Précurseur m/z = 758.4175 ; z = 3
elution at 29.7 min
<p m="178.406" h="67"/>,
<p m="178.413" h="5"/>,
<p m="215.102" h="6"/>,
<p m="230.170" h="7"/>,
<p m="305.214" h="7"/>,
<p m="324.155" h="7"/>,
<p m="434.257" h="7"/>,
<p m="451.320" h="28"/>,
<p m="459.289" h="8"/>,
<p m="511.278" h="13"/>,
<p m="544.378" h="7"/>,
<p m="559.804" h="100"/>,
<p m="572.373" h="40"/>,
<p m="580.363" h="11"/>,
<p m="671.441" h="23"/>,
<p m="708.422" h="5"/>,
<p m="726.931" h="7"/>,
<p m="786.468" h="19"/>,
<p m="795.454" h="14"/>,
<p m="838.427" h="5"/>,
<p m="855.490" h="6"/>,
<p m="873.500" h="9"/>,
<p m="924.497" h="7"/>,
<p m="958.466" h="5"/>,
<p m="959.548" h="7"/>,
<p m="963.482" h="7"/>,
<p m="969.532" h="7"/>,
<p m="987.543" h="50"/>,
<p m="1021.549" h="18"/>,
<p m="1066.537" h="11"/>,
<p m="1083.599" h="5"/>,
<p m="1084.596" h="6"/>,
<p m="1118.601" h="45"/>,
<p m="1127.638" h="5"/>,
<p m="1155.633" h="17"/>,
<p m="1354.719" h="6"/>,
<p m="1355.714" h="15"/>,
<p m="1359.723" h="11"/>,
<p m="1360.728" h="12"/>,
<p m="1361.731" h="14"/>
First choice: [TMTpro]-PGLVDSNPAPPESQEK[TMTpro]
Assignment confidence: 0.99
Precursor error: +4.9 ppm
Share of listed intensity explained: 72%
Backbone bonds with an ion: 14 of 15
Protein match: Cytochrome c oxidase copper chaperone (COX17, Q14061)
Location: 2-17
Neutral mass: 2272.231 Da
Order not shown by the fragments: P1-G2
Ions assigned:
<p m="178.406" h="67"/> "?",
<p m="178.413" h="5"/> "?",
<p m="215.102" h="6"/> "int. VD",
<p m="230.170" h="7"/> "?",
<p m="305.214" h="7"/> "cleaved tag",
<p m="324.155" h="7"/> "int. PPE",
<p m="434.257" h="7"/> "?",
<p m="451.320" h="28"/> "y1",
<p m="459.289" h="8"/> "b2",
<p m="511.278" h="13"/> "y6++",
<p m="544.378" h="7"/> "a3",
<p m="559.804" h="100"/> "y7++",
<p m="572.373" h="40"/> "b3",
<p m="580.363" h="11"/> "y2",
<p m="671.441" h="23"/> "b4",
<p m="708.422" h="5"/> "y3",
<p m="726.931" h="7"/> "?",
<p m="786.468" h="19"/> "b5",
<p m="795.454" h="14"/> "y4",
<p m="838.427" h="5"/> "?",
<p m="855.490" h="6"/> "b6-H2O",
<p m="873.500" h="9"/> "b6",
<p m="924.497" h="7"/> "y5",
<p m="958.466" h="5"/> "?",
<p m="959.548" h="7"/> "a7",
<p m="963.482" h="7"/> "?",
<p m="969.532" h="7"/> "b7-H2O",
<p m="987.543" h="50"/> "b7",
<p m="1021.549" h="18"/> "y6",
<p m="1066.537" h="11"/> "?",
<p m="1083.599" h="5"/> "?",
<p m="1084.596" h="6"/> "b8",
<p m="1118.601" h="45"/> "y7",
<p m="1127.638" h="5"/> "a9",
<p m="1155.633" h="17"/> "b9",
<p m="1354.719" h="6"/> "?",
<p m="1355.714" h="15"/> "?",
<p m="1359.723" h="11"/> "?",
<p m="1360.728" h="12"/> "?",
<p m="1361.731" h="14"/> "?"

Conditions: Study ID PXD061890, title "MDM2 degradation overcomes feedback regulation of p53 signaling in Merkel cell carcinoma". Sample from Homo sapiens. Cells lysed in 8 M urea/EPPS, reduced (TCEP), alkylated (iodoacetamide), methanol-chloroform precipitated, trypsin digested, TMT labelled and fractionated; analysed on Orbitrap Fusion Lumos. The peptides result from digestion with trypsin. Mass spectrometer: Orbitrap Fusion Lumos. Fragmentation method: HCD.